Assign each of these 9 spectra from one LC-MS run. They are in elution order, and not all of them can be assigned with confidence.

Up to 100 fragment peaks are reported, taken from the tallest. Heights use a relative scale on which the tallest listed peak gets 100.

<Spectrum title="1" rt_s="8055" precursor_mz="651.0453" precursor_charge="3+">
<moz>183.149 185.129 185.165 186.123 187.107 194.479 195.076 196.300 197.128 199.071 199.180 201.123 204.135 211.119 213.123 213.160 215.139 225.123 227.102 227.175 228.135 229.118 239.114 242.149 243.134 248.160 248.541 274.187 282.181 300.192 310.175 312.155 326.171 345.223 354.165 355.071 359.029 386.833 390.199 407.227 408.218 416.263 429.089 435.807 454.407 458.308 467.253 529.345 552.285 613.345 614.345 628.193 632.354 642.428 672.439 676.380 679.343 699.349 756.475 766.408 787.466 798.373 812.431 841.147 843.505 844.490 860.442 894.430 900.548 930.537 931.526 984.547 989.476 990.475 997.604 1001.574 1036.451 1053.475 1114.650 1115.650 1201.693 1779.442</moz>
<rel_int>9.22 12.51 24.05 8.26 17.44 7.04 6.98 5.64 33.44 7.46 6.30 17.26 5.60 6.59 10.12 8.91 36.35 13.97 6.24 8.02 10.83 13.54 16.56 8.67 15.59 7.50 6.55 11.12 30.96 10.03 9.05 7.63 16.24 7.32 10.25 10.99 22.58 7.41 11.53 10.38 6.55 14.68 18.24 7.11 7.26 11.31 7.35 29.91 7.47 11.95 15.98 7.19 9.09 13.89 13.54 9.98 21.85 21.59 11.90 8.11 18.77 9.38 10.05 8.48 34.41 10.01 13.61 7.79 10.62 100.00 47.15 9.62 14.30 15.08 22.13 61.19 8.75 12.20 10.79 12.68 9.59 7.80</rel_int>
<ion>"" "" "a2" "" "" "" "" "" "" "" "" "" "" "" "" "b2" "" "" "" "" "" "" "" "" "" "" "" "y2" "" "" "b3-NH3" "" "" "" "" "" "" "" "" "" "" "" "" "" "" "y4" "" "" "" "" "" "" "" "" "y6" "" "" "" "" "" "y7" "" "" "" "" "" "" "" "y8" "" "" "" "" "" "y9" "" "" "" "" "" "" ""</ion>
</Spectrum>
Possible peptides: {"VINM(+15.99)HTIKPIDTLAIVR at M+1": "high, 90%"}
Mods: oxidation on M4 | Theoretical neutral mass: 1949.1132 Da | Matched intensity: 11% | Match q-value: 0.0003 | Source protein: Transketolase, C-terminal subunit (CT0804, Q8KE86) | Position in protein: 234-250 | Measured neutral mass: 1950.114 Da (M+1 peak)

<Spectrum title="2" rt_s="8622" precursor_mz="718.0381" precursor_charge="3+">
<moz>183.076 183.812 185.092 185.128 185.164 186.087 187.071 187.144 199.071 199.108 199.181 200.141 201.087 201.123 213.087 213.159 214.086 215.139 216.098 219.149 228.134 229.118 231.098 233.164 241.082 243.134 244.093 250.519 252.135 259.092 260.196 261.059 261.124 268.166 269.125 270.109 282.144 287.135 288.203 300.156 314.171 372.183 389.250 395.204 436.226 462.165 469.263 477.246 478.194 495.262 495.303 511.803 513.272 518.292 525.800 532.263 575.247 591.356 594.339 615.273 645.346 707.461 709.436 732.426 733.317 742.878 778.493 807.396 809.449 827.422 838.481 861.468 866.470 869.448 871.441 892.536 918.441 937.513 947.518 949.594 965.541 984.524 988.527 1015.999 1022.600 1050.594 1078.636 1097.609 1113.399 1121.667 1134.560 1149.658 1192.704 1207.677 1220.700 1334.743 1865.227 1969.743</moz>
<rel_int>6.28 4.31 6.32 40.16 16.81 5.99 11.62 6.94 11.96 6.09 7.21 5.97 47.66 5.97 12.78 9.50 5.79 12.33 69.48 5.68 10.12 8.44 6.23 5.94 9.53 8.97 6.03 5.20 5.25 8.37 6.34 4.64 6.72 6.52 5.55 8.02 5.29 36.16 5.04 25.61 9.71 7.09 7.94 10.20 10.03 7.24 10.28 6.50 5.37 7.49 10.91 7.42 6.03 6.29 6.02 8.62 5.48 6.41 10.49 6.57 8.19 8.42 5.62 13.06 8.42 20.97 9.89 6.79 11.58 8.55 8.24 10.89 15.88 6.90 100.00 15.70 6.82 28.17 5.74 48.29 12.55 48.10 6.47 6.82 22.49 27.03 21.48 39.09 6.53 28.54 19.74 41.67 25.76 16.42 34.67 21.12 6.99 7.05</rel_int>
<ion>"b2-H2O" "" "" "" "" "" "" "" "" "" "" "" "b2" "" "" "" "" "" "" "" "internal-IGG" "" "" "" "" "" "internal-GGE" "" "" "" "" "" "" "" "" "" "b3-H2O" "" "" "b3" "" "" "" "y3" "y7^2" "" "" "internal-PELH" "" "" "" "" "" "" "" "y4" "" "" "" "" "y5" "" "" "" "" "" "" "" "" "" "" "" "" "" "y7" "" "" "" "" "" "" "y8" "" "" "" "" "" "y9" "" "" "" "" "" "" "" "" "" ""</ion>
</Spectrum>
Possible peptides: {"EAVIGGEGN(+0.98)GGIILPELHYGR": "high, 90%"}
Mods: deamidation on N9 | Theoretical neutral mass: 2151.0960 Da | Matched intensity: 24% | Source protein: Phosphoglucomutase/phosphomannomutase family protein (CT0260, Q8KFR2) | Position in protein: 329-349 | Measured neutral mass: 2151.092 Da

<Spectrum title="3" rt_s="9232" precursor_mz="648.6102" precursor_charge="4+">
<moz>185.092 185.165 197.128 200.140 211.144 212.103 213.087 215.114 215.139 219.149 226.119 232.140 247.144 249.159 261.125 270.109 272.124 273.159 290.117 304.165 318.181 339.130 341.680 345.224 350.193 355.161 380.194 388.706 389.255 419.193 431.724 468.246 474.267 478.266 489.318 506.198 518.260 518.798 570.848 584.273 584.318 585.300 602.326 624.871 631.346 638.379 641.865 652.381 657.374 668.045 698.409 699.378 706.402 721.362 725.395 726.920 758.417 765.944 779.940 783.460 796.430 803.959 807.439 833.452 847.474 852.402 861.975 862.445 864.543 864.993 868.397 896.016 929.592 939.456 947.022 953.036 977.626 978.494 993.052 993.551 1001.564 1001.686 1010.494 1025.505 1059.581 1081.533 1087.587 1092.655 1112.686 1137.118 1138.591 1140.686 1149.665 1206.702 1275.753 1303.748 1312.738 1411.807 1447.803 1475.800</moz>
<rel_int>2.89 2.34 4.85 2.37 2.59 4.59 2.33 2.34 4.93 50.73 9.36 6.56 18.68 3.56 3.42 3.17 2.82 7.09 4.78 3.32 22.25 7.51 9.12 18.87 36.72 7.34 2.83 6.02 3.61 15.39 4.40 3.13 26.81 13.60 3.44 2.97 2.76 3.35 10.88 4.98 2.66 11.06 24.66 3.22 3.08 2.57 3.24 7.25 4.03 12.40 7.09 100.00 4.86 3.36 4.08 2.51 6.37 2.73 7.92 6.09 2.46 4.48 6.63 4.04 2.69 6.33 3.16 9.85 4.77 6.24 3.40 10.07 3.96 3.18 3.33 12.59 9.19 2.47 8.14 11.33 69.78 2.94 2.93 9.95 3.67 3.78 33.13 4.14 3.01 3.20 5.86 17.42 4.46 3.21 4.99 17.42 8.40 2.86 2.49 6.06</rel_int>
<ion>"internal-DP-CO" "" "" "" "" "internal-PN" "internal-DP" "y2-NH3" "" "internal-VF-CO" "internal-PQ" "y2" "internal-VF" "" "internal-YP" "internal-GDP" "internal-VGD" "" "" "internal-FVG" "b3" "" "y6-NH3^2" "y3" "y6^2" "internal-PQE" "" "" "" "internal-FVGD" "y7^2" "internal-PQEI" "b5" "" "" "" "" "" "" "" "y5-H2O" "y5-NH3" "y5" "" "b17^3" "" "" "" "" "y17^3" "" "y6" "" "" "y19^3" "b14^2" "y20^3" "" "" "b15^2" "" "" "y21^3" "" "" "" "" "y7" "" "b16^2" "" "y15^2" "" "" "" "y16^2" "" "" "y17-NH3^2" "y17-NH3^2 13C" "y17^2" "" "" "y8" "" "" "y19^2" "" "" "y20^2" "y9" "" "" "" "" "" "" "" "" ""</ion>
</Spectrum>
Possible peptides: {"AVFVGDPNGKVRLVLYYPQEIGR at M+1": "very high, 99%"}
Mods: none | Theoretical neutral mass: 2589.4067 Da | Matched intensity: 69% | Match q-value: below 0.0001 | Source protein: Peroxiredoxin (CT1747, Q8KBN8) | Position in protein: 120-142 | Measured neutral mass: 2590.412 Da (M+1 peak)

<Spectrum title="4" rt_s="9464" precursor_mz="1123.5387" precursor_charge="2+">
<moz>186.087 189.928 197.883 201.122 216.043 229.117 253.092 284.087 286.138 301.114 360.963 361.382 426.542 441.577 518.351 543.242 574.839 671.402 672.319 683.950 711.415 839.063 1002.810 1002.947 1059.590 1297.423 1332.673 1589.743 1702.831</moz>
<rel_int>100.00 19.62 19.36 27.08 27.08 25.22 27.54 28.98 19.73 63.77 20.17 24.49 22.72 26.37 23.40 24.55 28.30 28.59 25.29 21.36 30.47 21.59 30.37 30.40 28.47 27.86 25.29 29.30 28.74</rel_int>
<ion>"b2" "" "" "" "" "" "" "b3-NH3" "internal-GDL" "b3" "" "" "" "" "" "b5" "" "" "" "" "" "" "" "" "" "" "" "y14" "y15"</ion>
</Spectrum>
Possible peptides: {"NADIEIEEDEAGDLLQTIEK at M+1": "low, 60%"}
Measured neutral mass: 2245.063 Da (M+1 peak)

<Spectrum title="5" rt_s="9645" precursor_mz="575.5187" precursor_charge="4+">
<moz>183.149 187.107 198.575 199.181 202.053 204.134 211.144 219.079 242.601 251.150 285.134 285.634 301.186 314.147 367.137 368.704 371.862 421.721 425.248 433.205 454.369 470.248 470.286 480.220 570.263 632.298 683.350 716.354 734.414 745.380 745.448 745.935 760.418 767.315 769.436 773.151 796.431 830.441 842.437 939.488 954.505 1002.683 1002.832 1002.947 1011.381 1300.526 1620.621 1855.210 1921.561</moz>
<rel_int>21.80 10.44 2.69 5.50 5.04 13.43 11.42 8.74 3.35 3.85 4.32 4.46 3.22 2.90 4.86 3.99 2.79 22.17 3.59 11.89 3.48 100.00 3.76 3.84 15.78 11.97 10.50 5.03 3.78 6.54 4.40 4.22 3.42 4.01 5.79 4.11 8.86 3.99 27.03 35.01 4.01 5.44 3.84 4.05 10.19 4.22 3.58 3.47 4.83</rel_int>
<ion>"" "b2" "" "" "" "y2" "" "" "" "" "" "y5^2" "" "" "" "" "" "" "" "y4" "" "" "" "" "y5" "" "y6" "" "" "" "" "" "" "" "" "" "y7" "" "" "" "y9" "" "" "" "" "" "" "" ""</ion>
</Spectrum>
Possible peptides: {"SVDGFFHYEDFSALLHNDGK at M+1": "high, 90%"}
Mods: none | Theoretical neutral mass: 2297.0389 Da | Matched intensity: 17% | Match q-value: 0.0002 | Source protein: Uncharacterized protein (CT1238, Q8KD19) | Position in protein: 64-83 | Measured neutral mass: 2298.046 Da (M+1 peak)

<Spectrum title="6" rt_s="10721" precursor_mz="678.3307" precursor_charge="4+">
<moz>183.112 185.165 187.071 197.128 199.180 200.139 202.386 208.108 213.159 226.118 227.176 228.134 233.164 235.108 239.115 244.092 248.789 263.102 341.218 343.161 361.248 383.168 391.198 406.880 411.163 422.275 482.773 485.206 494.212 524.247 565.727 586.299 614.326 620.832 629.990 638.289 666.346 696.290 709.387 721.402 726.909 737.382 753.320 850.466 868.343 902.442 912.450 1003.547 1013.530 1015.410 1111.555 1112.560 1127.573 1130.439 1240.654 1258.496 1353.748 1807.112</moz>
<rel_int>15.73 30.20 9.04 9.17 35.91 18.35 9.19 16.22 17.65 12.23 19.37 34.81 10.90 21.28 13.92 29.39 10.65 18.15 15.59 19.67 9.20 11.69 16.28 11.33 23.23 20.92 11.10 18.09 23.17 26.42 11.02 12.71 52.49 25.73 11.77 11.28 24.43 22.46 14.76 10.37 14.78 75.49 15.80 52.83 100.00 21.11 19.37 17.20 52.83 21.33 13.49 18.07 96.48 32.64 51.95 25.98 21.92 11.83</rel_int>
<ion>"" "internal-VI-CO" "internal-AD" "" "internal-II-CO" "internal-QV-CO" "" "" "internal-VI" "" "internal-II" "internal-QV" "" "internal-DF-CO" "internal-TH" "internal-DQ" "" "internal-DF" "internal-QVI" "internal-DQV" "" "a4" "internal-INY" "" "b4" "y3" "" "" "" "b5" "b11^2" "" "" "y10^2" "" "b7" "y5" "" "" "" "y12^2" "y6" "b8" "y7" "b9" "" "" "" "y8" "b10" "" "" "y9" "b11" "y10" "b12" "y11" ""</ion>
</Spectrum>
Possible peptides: {"GDTHLGGDDFDQVIINYLADEFKK": "very high, 99%"}
Mods: none | Theoretical neutral mass: 2709.2922 Da | Matched intensity: 73% | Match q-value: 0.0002 | Source protein: Chaperone protein DnaK (dnaK, Q8KEP3) | Position in protein: 216-239 | Measured neutral mass: 2709.294 Da

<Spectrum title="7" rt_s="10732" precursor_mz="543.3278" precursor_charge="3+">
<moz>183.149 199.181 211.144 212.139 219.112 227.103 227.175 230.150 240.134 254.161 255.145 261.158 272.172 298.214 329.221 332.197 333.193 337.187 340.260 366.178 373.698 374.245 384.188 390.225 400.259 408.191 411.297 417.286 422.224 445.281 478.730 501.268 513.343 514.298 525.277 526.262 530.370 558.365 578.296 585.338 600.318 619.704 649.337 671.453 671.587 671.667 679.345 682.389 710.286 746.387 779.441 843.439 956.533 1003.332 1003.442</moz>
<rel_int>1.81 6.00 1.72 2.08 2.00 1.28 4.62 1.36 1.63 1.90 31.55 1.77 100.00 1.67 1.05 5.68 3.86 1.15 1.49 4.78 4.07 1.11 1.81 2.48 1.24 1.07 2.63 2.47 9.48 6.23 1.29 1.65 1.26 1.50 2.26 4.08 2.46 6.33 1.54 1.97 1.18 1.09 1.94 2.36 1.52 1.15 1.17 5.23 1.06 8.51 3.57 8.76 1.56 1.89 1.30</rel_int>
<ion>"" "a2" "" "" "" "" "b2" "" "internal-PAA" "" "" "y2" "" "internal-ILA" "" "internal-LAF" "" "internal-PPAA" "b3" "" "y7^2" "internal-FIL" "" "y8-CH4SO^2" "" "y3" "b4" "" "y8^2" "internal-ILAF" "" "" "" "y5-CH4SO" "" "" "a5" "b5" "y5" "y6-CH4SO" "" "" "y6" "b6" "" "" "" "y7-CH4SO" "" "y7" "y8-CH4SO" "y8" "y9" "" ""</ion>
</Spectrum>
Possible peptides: {"LILAFILPPAAVM(+15.99)NK at M+1": "very high, 99%"}
Mods: oxidation on M13 | Theoretical neutral mass: 1625.9579 Da | Matched intensity: 35% | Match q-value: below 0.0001 | Source protein: Ric1 protein (CT0081, Q8KG87) | Position in protein: 6-20 | Measured neutral mass: 1626.962 Da (M+1 peak)

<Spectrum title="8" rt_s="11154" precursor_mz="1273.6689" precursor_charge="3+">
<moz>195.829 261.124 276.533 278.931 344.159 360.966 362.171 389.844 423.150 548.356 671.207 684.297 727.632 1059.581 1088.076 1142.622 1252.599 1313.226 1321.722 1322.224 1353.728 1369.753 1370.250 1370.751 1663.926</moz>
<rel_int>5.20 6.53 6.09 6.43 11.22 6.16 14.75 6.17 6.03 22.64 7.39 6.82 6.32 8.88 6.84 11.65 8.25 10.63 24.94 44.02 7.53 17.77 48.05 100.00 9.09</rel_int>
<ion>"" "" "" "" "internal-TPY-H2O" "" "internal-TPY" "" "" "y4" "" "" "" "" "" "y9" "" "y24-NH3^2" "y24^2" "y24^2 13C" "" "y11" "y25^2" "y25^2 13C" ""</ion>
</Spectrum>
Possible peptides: {"EGATPYTVLM(+15.99)PPPNVTGSLTLGHVLNHTLQDIFIR at M+1": "low, 60%"}
Measured neutral mass: 3817.985 Da (M+1 peak)

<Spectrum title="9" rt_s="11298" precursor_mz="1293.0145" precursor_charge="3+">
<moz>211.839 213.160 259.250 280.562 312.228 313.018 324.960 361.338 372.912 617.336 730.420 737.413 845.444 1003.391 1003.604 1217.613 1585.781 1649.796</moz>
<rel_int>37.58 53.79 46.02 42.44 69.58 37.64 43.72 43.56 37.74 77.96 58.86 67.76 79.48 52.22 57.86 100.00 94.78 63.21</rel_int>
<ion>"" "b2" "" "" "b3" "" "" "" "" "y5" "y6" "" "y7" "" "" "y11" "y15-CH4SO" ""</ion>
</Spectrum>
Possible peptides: {"VLVIGAGGLGSPAAFYLAAAGVGTIGLM(+15.99)DGDTVDLSNLQR at M+1": "low, 60%"}
Measured neutral mass: 3876.022 Da (M+1 peak)

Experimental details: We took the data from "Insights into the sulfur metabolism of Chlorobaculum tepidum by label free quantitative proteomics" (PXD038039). Taxonomy: Chlorobaculum tepidum TLS. The sample: material: whole cell lysate; time: 40 hours post incubation. Proteins were subjected to digestion with trypsin. Fragmented using HCD.